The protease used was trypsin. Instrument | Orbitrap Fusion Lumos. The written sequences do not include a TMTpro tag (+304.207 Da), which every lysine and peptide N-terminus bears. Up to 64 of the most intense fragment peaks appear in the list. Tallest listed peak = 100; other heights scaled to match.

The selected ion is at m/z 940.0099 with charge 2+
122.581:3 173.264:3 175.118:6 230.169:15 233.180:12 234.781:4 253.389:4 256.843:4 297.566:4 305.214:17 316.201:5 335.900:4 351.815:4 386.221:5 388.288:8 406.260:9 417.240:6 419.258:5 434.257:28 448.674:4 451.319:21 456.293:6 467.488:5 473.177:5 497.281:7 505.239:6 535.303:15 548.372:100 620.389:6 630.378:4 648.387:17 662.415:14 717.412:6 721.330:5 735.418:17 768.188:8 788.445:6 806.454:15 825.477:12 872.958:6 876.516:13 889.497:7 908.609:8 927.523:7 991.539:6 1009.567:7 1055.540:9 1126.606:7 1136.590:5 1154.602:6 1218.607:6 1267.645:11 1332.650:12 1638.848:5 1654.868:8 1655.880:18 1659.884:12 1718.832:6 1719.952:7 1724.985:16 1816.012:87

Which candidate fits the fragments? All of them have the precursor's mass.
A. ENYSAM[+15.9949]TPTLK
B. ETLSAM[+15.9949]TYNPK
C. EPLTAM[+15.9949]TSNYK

B; ETLSAM[+15.9949]TYNPK. Compare the matched b and y ions: 2 for A, 9 for B and 2 for C.

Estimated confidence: 99%
Annotation: whole tag 305.214; a1 406.260; b1 434.257; y1 451.319; b2 535.303; y2 548.372; a3 620.389; b3-H2O 630.378; b3 648.387; y3 662.415; b4-H2O 717.412; b4 735.418; b5-H2O 788.445; b5 806.454; y4 825.477; b6-CH4SO 889.497; y6-CH4SO 1009.567; y6-H2O 1055.540; b9-CH4SO 1267.645